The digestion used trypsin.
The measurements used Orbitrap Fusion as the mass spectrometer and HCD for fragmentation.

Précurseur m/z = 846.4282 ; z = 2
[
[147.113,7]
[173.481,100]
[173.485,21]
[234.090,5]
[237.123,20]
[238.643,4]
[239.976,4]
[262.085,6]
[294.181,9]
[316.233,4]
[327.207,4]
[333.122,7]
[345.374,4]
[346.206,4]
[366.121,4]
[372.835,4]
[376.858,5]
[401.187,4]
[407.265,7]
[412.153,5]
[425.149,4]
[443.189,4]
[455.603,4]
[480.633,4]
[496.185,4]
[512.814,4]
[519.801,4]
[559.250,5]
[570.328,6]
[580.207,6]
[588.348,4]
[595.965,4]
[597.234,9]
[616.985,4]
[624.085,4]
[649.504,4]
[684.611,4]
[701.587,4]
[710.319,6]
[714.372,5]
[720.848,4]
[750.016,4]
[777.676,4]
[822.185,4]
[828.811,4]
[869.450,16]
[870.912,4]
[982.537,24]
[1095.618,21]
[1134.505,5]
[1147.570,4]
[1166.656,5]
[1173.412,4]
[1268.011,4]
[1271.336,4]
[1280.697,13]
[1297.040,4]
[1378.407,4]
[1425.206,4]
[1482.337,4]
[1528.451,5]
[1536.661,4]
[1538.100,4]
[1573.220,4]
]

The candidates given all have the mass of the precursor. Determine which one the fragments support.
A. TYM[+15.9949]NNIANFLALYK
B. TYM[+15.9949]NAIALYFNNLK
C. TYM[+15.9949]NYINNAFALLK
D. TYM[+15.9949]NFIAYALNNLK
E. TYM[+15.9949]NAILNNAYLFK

E, peptide TYM[+15.9949]NAILNNAYLFK. A count of matched b and y ions gives 5 for A, 9 for B, 5 for C, 5 for D and 13 for E.

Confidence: secure, 99%
Labelled peaks: y1+ = 147.113 | y2+ = 294.181 | y3+ = 407.265 | y4+ = 570.328 | y7+ = 869.450 | y8+ = 982.537 | y9+ = 1095.618 | y10+ = 1166.656 | y11+ = 1280.697 | y12++ = 714.372 | b3+ = 412.153 | b5+ = 597.234 | b6+ = 710.319 | b5-NH3+ = 580.207 | a2+ = 237.123 | internal-M[+15.9949]NA = 333.122 | internal-YM[+15.9949]N = 425.149 | internal-YM[+15.9949]NA = 496.185